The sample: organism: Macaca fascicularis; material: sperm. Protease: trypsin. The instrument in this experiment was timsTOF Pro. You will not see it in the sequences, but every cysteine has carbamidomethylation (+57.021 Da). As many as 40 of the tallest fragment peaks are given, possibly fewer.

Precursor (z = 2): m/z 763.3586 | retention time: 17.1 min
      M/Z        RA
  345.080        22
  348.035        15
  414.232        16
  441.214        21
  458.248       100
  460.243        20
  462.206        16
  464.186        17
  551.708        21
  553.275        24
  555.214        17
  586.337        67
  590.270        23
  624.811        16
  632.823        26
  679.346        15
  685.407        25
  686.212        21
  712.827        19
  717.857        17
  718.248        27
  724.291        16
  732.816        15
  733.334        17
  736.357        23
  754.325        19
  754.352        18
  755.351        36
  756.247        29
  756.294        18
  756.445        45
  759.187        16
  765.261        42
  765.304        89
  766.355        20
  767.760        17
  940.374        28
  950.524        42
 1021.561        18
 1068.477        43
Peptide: TCQDAGHAVKPWR
Reliability: confident, 99%
PTMs: only the fixed ones
Molecular formula: C65H100N22O19S
Monoisotopic mass: 1524.7256 Da
Cleavages seen: 7 of 12
Precursor neutral mass: 1524.703 Da
Cleavage: one end was not made by the enzyme
Stretches of unproven order: T1-C2, Q3-D4, G6-H7, P11-R13
Marked peaks: 441.214 y3-NH3 | 458.248 y3 | 586.337 y4 | 632.823 y11^2+ | 685.407 y5 | 754.352 parent-H2O^2+ | 756.445 y6 | 940.374 b9 | 950.524 y8 | 1021.561 y9 | 1068.477 b10